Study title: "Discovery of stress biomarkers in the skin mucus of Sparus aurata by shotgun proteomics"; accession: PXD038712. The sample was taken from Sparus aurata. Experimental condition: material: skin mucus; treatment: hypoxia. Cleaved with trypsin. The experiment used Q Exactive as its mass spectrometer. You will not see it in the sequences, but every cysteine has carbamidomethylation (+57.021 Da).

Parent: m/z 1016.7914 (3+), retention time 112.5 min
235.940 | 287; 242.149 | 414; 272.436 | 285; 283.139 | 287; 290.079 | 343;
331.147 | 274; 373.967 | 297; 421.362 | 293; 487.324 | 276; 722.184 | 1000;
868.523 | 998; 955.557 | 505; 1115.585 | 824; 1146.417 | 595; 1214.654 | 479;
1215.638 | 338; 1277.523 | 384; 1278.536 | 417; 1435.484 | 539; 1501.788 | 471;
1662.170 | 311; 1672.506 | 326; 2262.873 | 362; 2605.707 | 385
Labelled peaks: 487.324 -> y4 | 868.523 -> y8 | 955.557 -> y9 | 1115.585 -> y10 | 1214.654 -> y11 | 722.184 -> b6 | 1146.417 -> b10 | 1435.484 -> b12 | 242.149 -> IQ internal | 283.139 -> PGQ internal | 290.079 -> CE internal
Best candidate: CCGDNDPIDVCEIGTQVCSPGQVIQVK (90%)
PTMs: only the fixed ones; Molecular formula: C123H202N36O46S4; Calculated mass: 3047.3457 Da; Bonds covered: 8 of 26; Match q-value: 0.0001; Protein match: inorganic diphosphatase (PPA2, A0A671X0U5); Observed mass: 3047.352 Da